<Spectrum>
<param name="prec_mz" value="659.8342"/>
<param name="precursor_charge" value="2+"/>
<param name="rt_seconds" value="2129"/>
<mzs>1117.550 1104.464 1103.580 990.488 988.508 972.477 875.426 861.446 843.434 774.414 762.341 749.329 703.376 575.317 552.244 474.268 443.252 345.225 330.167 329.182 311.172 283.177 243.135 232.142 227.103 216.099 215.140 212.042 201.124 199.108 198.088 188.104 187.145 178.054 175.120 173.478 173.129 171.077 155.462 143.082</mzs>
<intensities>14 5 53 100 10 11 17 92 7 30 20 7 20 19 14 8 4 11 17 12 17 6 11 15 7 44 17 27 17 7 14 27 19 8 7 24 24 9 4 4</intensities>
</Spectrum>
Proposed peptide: NTLESAQTELGR
How sure: 0.99
Mods: none | Formula: C53H91N17O22 | Mass error: +1.1 ppm | Share of listed intensity explained: 71% | Cleavages seen: 10 of 11 | Organism: Nitratidesulfovibrio vulgaris | Observed mass: 1317.654 Da
Ions assigned: 175.120 is y(1) | 187.145 is internal-TL-CO | 188.104 is a(2) | 198.088 is b(2)-H2O | 215.140 is internal-TL | 216.099 is b(2) | 232.142 is y(2) | 243.135 is internal-LE | 311.172 is b(3)-H2O | 329.182 is b(3) | 330.167 is internal-LES | 345.225 is y(3) | 474.268 is y(4) | 575.317 is y(5) | 703.376 is y(6) | 774.414 is y(7) | 843.434 is y(8)-H2O | 861.446 is y(8) | 972.477 is y(9)-H2O | 990.488 is y(9) | 1103.580 is y(10)

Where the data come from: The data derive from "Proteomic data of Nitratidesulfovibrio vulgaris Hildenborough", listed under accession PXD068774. Derived from Nitratidesulfovibrio vulgaris str. Hildenborough. Recorded for this sample: strain: Hildenborough DSM 644; material: whole cell pellet; treatment: no sulfamethoxazole; dose: 0 µM; medium: hydrogen, acetate, sulfate; time: day 31, late stationary phase; extract: tryptic digest of crude extract. Protein cleavage by trypsin. Instrument: Orbitrap Fusion; fragmentation: HCD.